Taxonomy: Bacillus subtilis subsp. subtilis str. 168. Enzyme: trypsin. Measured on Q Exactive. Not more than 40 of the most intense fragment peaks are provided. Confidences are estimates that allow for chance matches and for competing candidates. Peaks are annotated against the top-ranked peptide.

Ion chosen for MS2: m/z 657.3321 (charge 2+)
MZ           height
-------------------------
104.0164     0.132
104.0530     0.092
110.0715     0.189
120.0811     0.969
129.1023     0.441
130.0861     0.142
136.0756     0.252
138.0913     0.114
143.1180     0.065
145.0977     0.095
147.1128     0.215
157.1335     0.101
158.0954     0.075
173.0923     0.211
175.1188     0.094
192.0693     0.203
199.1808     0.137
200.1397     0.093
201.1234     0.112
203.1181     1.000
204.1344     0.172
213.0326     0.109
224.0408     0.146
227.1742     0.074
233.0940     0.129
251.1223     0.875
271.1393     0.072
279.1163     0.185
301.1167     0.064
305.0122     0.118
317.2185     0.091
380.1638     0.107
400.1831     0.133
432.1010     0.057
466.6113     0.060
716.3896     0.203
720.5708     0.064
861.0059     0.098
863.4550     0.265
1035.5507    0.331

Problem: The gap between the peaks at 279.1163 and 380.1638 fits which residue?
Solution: Observed 101.0475, residue mass 101.0477, matched to threonine (T).

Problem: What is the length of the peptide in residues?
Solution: It contains 12 residues.

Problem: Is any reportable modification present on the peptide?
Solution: No modifications to list.

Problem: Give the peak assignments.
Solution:
147.1128	y1 +K
204.1344	y2 +G
317.2185	y3 +L
716.3896	y7
863.4550	y8 +F
1035.5507	y10 +TA
279.1163	b2 +FM
380.1638	b3 +T
129.1023	y1-18
130.0861	y1-17
251.1223	a2
145.0977	int(TA-28)
173.0923	int(TA)
233.0940	int(MT)
301.1167	int(GEN)
400.1831	int(GENV)
104.0530	imm(M)
120.0811	imm(F)

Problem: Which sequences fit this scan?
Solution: FMTAFGENVLGK
How sure: high, 99%